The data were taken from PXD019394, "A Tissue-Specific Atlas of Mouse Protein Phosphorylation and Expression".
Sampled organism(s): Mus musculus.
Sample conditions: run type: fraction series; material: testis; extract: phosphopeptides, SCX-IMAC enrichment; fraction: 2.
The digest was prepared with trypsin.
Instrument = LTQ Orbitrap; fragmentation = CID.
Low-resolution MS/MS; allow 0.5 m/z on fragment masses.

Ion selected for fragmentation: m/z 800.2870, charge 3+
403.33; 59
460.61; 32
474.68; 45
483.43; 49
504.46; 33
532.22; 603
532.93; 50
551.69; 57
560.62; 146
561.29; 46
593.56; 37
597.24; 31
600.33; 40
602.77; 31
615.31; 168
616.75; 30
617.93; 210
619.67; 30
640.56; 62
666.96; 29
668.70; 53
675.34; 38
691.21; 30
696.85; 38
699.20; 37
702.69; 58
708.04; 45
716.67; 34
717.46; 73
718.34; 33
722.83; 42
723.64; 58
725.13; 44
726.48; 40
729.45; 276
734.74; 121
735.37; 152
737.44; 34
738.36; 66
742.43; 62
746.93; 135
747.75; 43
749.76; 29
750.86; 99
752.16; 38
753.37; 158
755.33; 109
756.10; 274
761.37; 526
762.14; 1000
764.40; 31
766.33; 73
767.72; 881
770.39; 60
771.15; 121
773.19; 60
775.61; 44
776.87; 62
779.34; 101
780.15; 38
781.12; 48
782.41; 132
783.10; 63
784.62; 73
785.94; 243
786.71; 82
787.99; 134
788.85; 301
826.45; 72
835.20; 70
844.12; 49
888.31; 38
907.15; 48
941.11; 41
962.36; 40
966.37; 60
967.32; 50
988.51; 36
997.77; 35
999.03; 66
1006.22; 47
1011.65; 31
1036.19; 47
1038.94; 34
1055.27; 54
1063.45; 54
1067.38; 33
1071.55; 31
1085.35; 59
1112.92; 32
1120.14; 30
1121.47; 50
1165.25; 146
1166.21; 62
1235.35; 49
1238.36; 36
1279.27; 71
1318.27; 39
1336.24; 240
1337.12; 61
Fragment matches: 767.72 -> prec-H3PO4+++; 532.22 -> y9++; 1336.24 -> b11+; 617.93 -> y11++; 615.31 -> y5+; 560.62 -> y10++; 1165.25 -> b9+; 746.93 -> y13++; 782.41 -> y6+; 771.15 -> y7-H3PO4+; 755.33 -> y14-H3PO4++; 1279.27 -> b10+; 1166.21 -> b9+ isotope; 1337.12 -> b11+ isotope; 966.37 -> y8+; 403.33 -> y3+; 1063.45 -> y9+; 907.15 -> b7+; 1238.36 -> b11-H3PO4+; 1067.38 -> b9-H3PO4+; 619.67 -> b11-H3PO4++
Rank 1: TEARS[Phospho]S[Phospho]DEENGPPSS[Phospho]PDLDR
Match confidence: 0.35
Close rivals: T[Phospho]EARS[Phospho]SDEENGPPSS[Phospho]PDLDR (0.35); T[Phospho]EARSS[Phospho]DEENGPPSS[Phospho]PDLDR (0.20)
Same sequence; the site is what is uncertain.
Protein match: Proline-rich AKT1 substrate 1 (Akt1s1, Q9D1F4) | Residues: 199-218 | Observed mass: 2397.839 Da